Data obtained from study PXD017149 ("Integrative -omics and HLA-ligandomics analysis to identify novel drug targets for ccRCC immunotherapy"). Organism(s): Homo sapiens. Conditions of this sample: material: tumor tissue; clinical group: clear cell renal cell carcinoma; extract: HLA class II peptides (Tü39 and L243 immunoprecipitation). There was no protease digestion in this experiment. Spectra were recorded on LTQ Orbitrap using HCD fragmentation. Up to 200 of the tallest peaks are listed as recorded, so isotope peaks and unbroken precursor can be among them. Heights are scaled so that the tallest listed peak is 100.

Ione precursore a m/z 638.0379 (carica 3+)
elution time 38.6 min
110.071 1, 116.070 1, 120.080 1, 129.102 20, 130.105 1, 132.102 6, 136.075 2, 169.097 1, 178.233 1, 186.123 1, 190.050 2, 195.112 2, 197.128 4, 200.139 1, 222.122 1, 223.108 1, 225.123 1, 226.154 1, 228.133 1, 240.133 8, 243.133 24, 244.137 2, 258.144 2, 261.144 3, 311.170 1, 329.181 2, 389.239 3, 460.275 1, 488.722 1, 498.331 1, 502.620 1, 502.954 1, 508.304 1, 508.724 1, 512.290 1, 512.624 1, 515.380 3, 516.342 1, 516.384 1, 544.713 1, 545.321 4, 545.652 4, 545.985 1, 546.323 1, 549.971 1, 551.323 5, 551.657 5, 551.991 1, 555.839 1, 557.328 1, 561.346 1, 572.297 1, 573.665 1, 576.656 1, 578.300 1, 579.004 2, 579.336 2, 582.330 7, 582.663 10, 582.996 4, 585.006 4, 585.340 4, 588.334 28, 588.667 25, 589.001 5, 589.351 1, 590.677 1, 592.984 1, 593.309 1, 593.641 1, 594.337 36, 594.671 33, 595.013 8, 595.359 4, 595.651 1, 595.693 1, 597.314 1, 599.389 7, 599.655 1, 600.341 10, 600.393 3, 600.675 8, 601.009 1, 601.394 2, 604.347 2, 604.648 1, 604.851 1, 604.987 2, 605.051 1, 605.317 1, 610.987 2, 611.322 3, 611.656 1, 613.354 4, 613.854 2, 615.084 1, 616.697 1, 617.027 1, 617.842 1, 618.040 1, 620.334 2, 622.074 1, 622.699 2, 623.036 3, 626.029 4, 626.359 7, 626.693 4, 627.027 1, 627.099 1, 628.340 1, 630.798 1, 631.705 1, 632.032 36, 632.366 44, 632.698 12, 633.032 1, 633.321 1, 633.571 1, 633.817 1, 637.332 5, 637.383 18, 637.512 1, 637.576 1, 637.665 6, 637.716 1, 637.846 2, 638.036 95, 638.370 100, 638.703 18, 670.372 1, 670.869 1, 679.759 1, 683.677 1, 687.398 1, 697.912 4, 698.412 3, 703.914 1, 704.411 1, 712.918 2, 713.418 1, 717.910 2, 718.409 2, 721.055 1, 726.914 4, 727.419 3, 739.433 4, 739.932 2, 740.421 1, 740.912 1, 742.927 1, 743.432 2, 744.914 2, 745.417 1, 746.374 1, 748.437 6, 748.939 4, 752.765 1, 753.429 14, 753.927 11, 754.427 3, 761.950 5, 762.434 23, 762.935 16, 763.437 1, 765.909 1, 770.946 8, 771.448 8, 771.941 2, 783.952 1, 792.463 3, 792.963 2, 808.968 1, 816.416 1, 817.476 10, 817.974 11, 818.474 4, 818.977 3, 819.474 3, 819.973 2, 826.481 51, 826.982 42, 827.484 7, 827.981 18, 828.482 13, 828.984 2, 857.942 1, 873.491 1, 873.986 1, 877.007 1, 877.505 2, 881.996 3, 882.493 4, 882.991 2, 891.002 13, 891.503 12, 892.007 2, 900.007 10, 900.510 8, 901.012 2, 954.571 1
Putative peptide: EKAVLRKERDNLAKEL
Confidence in the match: 0.99
Chemical formula: C82H146N26O26
Share of listed intensity explained: 56%
Cleavages seen: 11 of 15
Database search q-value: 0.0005
Taxon: Homo sapiens
Precursor neutral mass: 1911.092 Da
Residues whose order the peaks leave open: E1-K2, L5-E8
Fragment ions: 132.102 (y1), 200.139 (internal-KA), 228.133 (internal-NL), 240.133 (b2-H2O), 243.133 (y2-H2O), 244.137 (y2-H2O isotope), 258.144 (b2), 261.144 (y2), 311.170 (b3-H2O), 329.181 (b3), 389.239 (y3), 460.275 (y4), 555.839 (b9++), 604.347 (b10-H2O++), 604.851 (b10-H2O++ isotope), 613.354 (b10++), 613.854 (b10++ isotope), 632.032 (p-H2O+++), 632.366 (p-H2O+++ isotope), 632.698 (p-H2O+++ 2nd isotope), 633.032 (p-H2O+++ 3rd isotope), 638.036 (p+++), 638.370 (p+++ isotope), 638.703 (p+++ 2nd isotope), 670.372 (b11++), 670.869 (b11++ isotope), 687.398 (y6), 717.910 (b12-H2O++), 718.409 (b12-H2O++ isotope), 726.914 (b12++), 727.419 (b12++ isotope), 742.927 (y12++), 743.432 (y12++ isotope), 753.429 (b13-H2O++), 753.927 (b13-H2O++ isotope), 754.427 (b13-H2O++ 2nd isotope), 762.434 (b13++), 762.935 (b13++ isotope), 763.437 (b13++ 2nd isotope), 783.952 (y13-NH3++), 792.463 (y13++), 792.963 (y13++ isotope), 817.476 (b14-H2O++), 817.974 (b14-NH3++), 818.474 (b14-NH3++ isotope), 818.977 (b14-NH3++ 2nd isotope), 819.474 (b14-NH3++ 3rd isotope), 826.481 (b14++), 826.982 (b14++ isotope), 827.484 (b14++ 2nd isotope), 881.996 (b15-H2O++), 882.493 (b15-NH3++), 882.991 (b15-NH3++ isotope), 891.002 (b15++), 891.503 (b15++ isotope), 892.007 (b15++ 2nd isotope), 954.571 (b8)